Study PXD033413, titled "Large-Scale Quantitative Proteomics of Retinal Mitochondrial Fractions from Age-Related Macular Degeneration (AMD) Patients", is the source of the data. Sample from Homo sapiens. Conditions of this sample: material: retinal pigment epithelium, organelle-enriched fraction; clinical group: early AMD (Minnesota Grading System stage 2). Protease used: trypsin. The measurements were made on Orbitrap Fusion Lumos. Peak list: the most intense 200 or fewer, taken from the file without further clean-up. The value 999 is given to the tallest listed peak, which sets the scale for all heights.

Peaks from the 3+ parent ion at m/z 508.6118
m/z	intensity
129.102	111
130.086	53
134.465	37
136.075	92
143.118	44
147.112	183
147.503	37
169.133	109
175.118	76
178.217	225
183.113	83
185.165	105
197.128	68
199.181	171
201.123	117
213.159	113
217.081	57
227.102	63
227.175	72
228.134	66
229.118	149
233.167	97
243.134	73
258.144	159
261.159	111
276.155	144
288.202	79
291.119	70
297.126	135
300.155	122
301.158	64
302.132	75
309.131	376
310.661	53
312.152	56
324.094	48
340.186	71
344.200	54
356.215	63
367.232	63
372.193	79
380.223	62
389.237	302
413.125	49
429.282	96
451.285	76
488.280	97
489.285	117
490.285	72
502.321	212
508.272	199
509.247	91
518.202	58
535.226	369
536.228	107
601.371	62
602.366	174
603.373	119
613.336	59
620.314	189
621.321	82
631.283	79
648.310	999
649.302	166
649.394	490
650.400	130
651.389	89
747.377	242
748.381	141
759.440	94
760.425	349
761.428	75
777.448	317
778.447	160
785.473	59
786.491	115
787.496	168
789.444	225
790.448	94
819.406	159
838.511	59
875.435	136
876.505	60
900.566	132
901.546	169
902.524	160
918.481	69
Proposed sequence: NGHPEIVQFLLEK 99%
PTMs: none
Mass error: -0.5 ppm
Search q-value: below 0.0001
Protein: NAD-capped RNA hydrolase NUDT12 (NUDT12, Q9BQG2)
Protein positions: 56-68
Protein's organism: Homo sapiens
Precursor neutral mass: 1522.814 Da
Residues the ladder does not order: N1-H3, P4-E5
Peak labels: 129.10 = y1-H2O, 130.09 = y1-NH3, 147.11 = y1, 185.17 = internal-IV-CO, 199.18 = internal-LL-CO, 213.16 = internal-IV, 227.10 = internal-PE, 227.18 = internal-LL, 228.13 = internal-VQ, 243.13 = internal-EI, 258.14 = y2-H2O, 261.16 = internal-FL, 276.16 = y2, 291.12 = b3-H2O, 309.13 = b3, 340.19 = internal-PEI, 356.22 = internal-LLE, 380.22 = y6-H2O++, 389.24 = y3, 502.32 = y4, 518.20 = b5-NH3, 535.23 = b5, 536.23 = b5 isotope, 620.31 = a6, 621.32 = a6 isotope, 631.28 = b6-NH3, 648.31 = b6, 649.39 = y5, 650.40 = y5 isotope, 747.38 = b7, 748.38 = b7 isotope, 759.44 = y6-H2O, 760.43 = y6-NH3, 761.43 = y6-NH3 isotope, 777.45 = y6, 778.45 = y6 isotope, 875.44 = b8, 876.51 = y7